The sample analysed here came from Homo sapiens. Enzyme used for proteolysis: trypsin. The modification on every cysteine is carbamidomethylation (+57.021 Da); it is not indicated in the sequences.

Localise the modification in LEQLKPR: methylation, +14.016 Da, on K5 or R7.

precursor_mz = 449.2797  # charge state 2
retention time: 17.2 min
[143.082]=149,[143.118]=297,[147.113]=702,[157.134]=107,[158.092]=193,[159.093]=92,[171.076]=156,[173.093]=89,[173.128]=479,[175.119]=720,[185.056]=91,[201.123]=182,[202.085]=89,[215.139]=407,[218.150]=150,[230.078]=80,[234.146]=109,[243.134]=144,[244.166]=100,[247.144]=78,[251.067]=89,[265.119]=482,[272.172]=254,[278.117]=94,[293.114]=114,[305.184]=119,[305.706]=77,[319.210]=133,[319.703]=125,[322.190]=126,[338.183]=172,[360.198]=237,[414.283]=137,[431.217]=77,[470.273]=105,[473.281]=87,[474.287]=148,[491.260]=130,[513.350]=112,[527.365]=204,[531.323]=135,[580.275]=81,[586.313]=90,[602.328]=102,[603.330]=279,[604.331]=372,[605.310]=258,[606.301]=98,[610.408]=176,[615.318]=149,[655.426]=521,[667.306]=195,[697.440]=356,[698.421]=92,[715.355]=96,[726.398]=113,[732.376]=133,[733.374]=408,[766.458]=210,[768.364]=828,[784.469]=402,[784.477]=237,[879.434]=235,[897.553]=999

The site is K5, that is, LEQLK(+14.02)PR. Ion(s) y1 at 175.119 and y2 at 272.172: match for K5, no match for R7.

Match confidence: fairly high, 90%
Peaks accounted for: y1 +R (175.119); y2 +P (272.172); y3 +K(+14.02) (414.283); y4 +L (527.365); y5 +Q (655.426); y6 +E (784.469); b2 +LE (243.134); y1-NH3 (158.092); y5-NH3(2+) (319.703); y6-H2O (766.458); b5-NH3(2+) (305.184); a2 (215.139); precursor (897.553)